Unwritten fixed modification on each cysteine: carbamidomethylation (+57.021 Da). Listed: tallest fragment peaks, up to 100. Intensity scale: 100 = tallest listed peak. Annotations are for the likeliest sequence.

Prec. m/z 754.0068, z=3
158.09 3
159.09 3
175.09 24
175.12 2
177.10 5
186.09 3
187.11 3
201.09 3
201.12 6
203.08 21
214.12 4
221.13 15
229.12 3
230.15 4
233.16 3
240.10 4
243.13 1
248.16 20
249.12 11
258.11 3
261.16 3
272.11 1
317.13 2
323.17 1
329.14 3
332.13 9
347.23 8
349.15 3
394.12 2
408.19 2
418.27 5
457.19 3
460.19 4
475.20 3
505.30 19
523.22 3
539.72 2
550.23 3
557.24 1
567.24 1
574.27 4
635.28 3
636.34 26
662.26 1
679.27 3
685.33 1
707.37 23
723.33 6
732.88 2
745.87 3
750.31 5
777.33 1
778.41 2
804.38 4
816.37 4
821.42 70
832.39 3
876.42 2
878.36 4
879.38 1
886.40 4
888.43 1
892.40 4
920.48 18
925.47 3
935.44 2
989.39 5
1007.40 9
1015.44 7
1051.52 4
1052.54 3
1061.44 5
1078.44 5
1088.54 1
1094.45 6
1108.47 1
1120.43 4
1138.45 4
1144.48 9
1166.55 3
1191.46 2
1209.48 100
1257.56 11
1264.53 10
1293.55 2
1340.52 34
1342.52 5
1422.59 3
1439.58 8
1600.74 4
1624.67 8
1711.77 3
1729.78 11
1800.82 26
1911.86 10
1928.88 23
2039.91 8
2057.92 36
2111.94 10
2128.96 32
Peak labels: b(10)+ = 1209.48 | y(8)+ = 821.42 | y(18)+ = 2057.92 | b(11)+ = 1340.52 | y(19)+ = 2128.96 | y(6)+ = 636.34 | y(16)+ = 1800.82 | a(2)+ = 175.09 | y(17)+ = 1928.88 | y(7)+ = 707.37 | b(2)+ = 203.08 | y(2)+ = 248.16 | y(5)+ = 505.30 | y(9)+ = 920.48 | y(15)+ = 1729.78 | y(17)-NH3+ = 1911.86 | y(19)-NH3+ = 2111.94 | b(3)+ = 332.13 | y(18)-H2O+ = 2039.91 | b(14)+ = 1624.67 | b(12)+ = 1439.58 | y(3)+ = 347.23 | b(9)+ = 1094.45 | y(4)-NH3++ = 201.12 | y(4)+ = 418.27 | y(16)-NH3++ = 892.40 | y(14)+ = 1600.74 | internal-VN = 214.12 | b(7)+ = 816.37 | y(10)+ = 1051.52 | y(2)-H2O+ = 230.15 | b(15)++ = 878.36 | y(8)-NH3+ = 804.38 | internal-EQ-H2O = 240.10 | b(4)+ = 460.19 | internal-AE = 201.09 | internal-RYDD = 550.23 | internal-NA = 186.09 | internal-NA-CO = 158.09 | y(11)+ = 1166.55 | y(15)-H2O+ = 1711.77 | internal-AEQ = 329.14 | internal-EQ = 258.11 | internal-NAM = 317.13 | b(10)-H2O+ = 1191.46 | internal-YDD = 394.12 | b(13)++ = 777.33
Suggested sequence: MAEQAERYDDMVNAMSAVTK (confidence 99%)
Mods: none
Theoretical neutral mass: 2258.9970 Da
Precursor mass error: +0.7 ppm
Backbone bonds with an ion: 17 of 19
Organism: Nematostella vectensis
Observed mass: 2258.999 Da
Stretches of unproven order: Y8-D9, T19-K20

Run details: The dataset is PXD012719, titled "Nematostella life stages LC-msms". The sample comes from Nematostella vectensis. Proteolysis was carried out with trypsin. Which instrument? Q Exactive. Note that fragments of known charge are reported as if singly charged.